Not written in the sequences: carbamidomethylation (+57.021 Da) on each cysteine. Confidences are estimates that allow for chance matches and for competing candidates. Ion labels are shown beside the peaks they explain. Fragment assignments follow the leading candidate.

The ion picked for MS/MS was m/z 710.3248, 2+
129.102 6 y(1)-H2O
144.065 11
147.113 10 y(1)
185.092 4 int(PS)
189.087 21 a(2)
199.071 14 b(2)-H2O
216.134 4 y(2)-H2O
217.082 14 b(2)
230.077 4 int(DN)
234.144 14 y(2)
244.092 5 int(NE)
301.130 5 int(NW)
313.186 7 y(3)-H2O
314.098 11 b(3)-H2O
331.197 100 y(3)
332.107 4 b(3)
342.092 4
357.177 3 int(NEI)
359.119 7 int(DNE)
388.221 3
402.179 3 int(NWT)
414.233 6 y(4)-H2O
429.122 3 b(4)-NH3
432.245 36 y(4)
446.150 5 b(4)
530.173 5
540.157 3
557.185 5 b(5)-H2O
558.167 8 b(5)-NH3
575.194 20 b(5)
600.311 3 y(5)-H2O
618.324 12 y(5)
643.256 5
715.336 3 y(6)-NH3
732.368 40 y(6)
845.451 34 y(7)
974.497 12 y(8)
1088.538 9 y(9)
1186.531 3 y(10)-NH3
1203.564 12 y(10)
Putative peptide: DTDNEINWTPSK
Estimated probability: 99%
PTMs: none; Intensity explained: 93%; Cleavages seen: 10 of 11; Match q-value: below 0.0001; Source protein: Deoxyhypusine synthase (SMACR_04154, A0A8S8ZKH6); Location: 184-195; Protein's organism: Sordaria macrospora; Measured neutral mass: 1418.635 Da; Residues the ladder does not order: D1-T2

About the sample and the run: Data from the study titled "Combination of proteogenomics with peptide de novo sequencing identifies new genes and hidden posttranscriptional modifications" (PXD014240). Organism(s): Sordaria macrospora. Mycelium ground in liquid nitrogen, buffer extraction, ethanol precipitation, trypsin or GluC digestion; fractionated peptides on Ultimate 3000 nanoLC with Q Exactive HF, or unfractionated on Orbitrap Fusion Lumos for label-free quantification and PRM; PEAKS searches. Protein digestion was performed with trypsin.